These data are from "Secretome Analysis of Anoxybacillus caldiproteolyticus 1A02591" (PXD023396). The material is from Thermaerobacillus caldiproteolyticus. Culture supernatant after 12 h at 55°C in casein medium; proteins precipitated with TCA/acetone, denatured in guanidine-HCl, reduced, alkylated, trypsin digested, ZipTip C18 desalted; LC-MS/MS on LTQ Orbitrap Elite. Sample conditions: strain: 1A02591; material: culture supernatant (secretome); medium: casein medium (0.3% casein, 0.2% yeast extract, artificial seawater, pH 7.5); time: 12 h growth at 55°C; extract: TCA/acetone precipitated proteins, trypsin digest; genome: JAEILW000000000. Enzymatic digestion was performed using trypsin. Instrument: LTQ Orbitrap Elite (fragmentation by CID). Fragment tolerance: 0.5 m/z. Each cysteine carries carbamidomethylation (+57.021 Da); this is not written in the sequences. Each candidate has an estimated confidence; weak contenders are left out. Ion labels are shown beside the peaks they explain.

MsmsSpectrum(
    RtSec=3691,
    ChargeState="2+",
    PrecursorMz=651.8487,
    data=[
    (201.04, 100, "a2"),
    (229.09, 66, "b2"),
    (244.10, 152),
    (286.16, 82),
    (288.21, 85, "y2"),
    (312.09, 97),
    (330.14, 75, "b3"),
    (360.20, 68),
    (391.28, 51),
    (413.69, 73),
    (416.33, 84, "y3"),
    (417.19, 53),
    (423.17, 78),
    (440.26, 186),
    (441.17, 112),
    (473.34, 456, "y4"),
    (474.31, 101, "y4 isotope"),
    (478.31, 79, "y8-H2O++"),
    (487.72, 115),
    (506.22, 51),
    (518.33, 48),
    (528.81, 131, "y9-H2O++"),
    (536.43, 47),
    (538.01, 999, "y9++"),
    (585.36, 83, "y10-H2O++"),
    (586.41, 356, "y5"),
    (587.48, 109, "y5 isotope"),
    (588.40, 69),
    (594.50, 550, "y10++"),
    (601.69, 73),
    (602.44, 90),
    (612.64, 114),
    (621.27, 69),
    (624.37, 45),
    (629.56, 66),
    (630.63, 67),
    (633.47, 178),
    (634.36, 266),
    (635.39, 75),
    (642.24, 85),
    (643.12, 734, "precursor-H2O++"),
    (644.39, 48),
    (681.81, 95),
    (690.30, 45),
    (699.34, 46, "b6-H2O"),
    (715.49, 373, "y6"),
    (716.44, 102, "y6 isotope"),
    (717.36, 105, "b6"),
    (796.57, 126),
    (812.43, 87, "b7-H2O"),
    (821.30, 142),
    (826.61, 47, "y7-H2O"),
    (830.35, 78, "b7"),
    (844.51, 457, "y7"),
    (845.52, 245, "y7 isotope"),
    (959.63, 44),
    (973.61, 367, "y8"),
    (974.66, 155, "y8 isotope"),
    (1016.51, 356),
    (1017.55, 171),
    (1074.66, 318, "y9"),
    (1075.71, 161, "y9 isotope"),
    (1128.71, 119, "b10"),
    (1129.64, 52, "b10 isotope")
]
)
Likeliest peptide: DLTEEELGKIR [very strong]
Monoisotopic mass: 1301.6827 Da
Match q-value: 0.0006
Observed mass: 1301.683 Da
Order not fixed by the main ion series: none